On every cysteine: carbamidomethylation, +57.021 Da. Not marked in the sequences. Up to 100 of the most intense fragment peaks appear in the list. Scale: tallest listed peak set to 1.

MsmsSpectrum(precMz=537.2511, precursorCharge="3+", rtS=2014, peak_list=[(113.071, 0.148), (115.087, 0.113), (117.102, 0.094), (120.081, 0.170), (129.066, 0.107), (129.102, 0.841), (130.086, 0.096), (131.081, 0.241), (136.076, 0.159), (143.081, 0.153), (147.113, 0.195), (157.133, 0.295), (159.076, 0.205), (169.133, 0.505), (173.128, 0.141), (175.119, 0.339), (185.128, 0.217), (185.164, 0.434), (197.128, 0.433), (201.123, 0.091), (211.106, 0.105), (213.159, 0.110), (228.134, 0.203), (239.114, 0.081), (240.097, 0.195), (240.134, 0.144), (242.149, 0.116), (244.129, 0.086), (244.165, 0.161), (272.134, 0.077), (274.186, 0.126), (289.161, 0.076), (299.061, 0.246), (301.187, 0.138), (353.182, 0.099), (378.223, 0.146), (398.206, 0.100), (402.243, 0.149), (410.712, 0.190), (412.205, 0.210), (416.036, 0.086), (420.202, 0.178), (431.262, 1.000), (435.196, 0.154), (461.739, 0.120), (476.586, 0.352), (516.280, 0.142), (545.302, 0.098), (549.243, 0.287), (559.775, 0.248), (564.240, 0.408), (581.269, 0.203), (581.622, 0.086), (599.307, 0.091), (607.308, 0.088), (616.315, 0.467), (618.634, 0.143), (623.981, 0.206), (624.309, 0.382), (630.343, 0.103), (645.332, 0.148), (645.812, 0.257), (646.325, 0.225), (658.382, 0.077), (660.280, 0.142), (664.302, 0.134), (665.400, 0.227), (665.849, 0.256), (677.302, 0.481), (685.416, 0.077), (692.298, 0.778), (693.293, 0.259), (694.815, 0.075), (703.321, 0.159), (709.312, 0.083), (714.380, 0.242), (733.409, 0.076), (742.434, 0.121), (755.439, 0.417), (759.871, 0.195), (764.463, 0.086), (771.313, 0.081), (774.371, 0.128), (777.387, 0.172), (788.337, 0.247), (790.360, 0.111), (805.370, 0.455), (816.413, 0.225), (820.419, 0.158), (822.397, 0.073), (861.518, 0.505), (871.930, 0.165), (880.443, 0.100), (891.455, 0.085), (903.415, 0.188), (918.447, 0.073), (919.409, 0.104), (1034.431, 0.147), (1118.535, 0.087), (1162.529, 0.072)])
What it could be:
- RDYEQLQQEMNR [very strong]
Mods: none
Elemental formula: C65H104N22O24S
Explained intensity: 20%
Bonds covered: 9 of 11
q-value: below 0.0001
Residues the ladder does not order: R1-D2, L6-Q7
Peak labels:
y1 +R: 175.119
y2 +N: 289.161
y3 +M: 420.202
y4 +E: 549.243
y5 +Q: 677.302
y7 +LQ: 918.447
b2 +RD: 272.134
b3 +Y: 435.196
b4 +E: 564.240
b5 +Q: 692.298
y5-NH3: 660.280
y6-NH3: 788.337
b11-H2O(2+): 709.312
a5: 664.302
precursor(2+): 805.370
imm(Y): 136.076
Looks chimeric with: ALPVISKEESGQTPR/3 at m/z 537.96, with b2 185.128, y6 645.332, y7 774.371, y8 903.415, y10 1118.535

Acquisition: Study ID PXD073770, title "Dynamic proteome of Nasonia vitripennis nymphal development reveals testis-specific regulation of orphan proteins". The sample was sourced from Nasonia vitripennis. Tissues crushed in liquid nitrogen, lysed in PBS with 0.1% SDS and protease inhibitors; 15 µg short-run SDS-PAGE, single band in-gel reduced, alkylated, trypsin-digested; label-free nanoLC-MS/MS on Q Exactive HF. The digesting enzyme was trypsin. The mass spectrometer used for acquisition was Q Exactive HF.